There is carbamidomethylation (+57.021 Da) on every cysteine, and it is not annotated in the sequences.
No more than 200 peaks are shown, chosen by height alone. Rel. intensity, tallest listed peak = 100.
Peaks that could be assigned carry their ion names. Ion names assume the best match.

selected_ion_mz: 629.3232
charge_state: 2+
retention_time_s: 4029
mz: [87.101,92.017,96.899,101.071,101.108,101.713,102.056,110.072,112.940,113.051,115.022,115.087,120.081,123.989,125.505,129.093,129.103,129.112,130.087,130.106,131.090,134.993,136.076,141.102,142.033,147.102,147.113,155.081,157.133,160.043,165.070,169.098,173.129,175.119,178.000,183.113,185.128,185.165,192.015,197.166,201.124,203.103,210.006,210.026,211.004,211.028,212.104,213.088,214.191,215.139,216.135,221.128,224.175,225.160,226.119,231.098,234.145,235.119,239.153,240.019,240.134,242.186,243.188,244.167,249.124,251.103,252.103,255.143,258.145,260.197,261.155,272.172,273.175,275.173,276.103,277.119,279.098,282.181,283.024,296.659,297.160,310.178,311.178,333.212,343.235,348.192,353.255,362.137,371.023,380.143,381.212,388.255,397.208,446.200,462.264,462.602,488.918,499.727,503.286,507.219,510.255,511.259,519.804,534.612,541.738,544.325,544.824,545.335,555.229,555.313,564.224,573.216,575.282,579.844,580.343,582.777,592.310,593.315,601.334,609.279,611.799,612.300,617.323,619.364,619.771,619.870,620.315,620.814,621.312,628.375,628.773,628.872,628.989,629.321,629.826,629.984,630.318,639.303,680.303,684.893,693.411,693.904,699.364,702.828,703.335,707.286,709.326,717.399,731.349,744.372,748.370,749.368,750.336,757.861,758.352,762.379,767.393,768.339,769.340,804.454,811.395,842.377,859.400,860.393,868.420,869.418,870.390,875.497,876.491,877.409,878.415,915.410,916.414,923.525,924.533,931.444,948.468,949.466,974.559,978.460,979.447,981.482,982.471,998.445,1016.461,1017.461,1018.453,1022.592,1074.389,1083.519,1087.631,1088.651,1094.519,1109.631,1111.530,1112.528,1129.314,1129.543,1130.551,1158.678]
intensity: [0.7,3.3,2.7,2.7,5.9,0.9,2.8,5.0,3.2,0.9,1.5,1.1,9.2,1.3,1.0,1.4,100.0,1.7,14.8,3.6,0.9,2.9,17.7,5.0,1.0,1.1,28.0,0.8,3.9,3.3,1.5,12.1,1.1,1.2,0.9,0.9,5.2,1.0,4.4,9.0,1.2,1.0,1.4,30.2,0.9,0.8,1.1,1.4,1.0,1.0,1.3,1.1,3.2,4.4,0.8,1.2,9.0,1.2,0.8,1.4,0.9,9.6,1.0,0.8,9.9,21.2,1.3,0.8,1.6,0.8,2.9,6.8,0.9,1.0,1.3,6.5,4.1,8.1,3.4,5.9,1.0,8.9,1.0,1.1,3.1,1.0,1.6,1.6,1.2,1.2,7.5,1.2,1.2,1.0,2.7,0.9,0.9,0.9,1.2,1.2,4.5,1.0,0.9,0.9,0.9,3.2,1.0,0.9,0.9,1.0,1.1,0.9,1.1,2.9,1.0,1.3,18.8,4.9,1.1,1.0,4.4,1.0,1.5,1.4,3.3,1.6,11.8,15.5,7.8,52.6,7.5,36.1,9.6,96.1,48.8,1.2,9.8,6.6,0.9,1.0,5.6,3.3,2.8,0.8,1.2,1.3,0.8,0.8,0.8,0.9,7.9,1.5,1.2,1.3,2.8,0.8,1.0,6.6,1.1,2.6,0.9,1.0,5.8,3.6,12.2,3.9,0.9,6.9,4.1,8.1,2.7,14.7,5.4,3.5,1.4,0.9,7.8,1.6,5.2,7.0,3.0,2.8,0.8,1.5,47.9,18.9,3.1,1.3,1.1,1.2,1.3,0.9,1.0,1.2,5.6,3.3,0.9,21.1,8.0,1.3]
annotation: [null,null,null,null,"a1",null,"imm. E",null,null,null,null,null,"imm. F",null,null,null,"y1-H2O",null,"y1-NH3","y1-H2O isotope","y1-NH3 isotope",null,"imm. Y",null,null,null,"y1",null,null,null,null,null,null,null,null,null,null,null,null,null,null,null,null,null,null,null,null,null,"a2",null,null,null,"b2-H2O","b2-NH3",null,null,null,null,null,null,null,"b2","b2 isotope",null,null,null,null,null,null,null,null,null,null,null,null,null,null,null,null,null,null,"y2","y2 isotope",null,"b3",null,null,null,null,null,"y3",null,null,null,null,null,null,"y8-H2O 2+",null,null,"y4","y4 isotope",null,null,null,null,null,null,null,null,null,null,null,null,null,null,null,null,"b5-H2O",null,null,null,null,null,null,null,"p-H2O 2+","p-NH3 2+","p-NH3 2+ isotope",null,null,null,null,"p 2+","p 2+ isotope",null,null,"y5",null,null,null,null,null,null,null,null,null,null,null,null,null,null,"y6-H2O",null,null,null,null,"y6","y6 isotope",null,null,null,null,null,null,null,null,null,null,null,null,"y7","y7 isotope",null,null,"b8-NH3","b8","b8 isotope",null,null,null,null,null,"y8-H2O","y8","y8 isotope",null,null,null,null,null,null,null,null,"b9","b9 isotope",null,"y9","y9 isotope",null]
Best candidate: KLTFEEEAYK
Confidence in the match: high
Alternatives: none
Precursor mass error: +2.4 ppm | Intensity explained: 51% | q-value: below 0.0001 | Species: Mus musculus | Order not fixed by the main ion series: none

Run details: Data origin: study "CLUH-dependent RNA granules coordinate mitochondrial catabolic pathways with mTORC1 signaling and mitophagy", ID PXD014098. The sample derives from Mus musculus. Proteolytic enzyme: trypsin. Tandem mass spectra were obtained on Q Exactive by means of HCD fragmentation.